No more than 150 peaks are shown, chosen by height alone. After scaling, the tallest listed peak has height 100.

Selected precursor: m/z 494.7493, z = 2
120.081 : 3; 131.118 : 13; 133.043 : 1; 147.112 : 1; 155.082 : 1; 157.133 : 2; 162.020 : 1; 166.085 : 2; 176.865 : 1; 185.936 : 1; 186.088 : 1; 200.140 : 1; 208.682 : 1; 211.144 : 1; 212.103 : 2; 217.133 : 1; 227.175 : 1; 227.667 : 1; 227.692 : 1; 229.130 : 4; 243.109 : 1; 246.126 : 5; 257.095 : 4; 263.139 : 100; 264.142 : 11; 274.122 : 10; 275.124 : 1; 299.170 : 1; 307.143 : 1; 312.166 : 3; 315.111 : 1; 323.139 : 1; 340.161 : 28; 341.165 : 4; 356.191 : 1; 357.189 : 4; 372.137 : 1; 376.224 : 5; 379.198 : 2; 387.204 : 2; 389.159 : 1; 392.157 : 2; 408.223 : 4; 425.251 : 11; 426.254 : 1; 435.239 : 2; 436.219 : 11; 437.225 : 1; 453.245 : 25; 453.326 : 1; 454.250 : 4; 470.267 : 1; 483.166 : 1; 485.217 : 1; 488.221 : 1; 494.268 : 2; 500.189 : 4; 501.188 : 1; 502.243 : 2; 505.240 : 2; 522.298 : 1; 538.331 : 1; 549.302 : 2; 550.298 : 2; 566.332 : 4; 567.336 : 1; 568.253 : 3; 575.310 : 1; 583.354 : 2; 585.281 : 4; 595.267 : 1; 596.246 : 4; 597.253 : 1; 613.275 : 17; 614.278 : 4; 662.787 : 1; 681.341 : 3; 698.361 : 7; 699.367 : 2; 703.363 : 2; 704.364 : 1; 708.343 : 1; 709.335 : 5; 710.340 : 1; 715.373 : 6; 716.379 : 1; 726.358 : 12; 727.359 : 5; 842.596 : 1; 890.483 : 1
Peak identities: 120.081 imm. F | 133.043 imm. C(cam) | 155.082 internal-PG | 166.085 y(1) | 186.088 internal-GQ | 211.144 internal-LP | 212.103 internal-PGG | 243.109 internal-GGQ | 246.126 a(2) | 263.139 y(2) | 264.142 y(2) 13C | 274.122 b(2) | 275.124 b(2) 13C | 299.170 internal-GQL | 315.111 internal-C[Carbamidomethyl]PG | 340.161 internal-PGGQ | 341.165 internal-PGGQ 13C | 356.191 internal-GGQL | 376.224 y(3) | 453.245 internal-PGGQL | 454.250 internal-PGGQL 13C | 485.217 b(5) | 550.298 internal-PGGQLP | 585.281 a(6) | 595.267 b(6)-H2O | 596.246 b(6)-NH3 | 597.253 b(6)-NH3 13C | 613.275 b(6) | 614.278 b(6) 13C | 698.361 a(7) | 699.367 a(7) 13C | 708.343 b(7)-H2O | 709.335 b(7)-NH3 | 710.340 b(7)-NH3 13C | 715.373 y(7) | 716.379 y(7) 13C | 726.358 b(7) | 727.359 b(7) 13C
Candidate sequences:
#1 LC[Carbamidomethyl]PGGQLPF (prob. 99%)
Modifications: carbamidomethylation on C2
Chemical formula: C45H69N11O12S
Explained intensity: 70%
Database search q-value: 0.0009
Residues whose order the peaks leave open: L1-C2, P3-G5

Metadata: The sample material stems from Homo sapiens. Recorded for this sample: material: colon biopsy tissue; clinical group: severe ulcerative colitis; treatment: none (no infliximab history). Digestion was done with trypsin. Setup: Orbitrap Exploris 480, HCD.